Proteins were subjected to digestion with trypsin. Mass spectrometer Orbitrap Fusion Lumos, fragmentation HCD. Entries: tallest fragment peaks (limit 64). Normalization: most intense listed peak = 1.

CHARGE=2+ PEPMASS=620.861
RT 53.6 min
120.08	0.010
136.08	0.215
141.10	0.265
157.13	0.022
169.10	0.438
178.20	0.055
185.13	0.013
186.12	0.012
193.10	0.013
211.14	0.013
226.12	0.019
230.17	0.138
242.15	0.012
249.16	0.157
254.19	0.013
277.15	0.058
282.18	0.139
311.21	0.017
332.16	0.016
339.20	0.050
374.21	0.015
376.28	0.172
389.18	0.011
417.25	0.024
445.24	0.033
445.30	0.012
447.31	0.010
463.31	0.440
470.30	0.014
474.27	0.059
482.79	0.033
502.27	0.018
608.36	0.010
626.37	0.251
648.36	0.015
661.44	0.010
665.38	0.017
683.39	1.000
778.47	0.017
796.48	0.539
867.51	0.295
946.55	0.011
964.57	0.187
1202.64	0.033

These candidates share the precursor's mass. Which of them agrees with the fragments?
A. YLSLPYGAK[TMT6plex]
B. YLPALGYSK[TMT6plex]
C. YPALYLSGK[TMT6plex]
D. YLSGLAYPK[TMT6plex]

B
In terms of matched b and y ions, the counts are 5 for A, 11 for B, 4 for C and 4 for D.

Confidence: 0.99
Ion assignments: [(376.28, "y1+"), (463.31, "y2+"), (626.37, "y3+"), (683.39, "y4+"), (796.48, "y5+"), (867.51, "y6+"), (964.57, "y7+"), (482.79, "y7++"), (277.15, "b2+"), (374.21, "b3+"), (445.24, "b4+"), (445.30, "y2-H2O+"), (608.36, "y3-H2O+"), (665.38, "y4-H2O+"), (778.47, "y5-H2O+"), (946.55, "y7-H2O+"), (474.27, "y7-NH3++"), (249.16, "a2+"), (417.25, "a4+"), (141.10, "PA-CO internal"), (157.13, "AL-CO internal"), (169.10, "PA internal"), (185.13, "AL internal"), (211.14, "LP internal"), (242.15, "ALG internal"), (282.18, "LPA internal"), (339.20, "PALG internal"), (502.27, "PALGY internal"), (136.08, "imm Y"), (230.17, "intact tag")]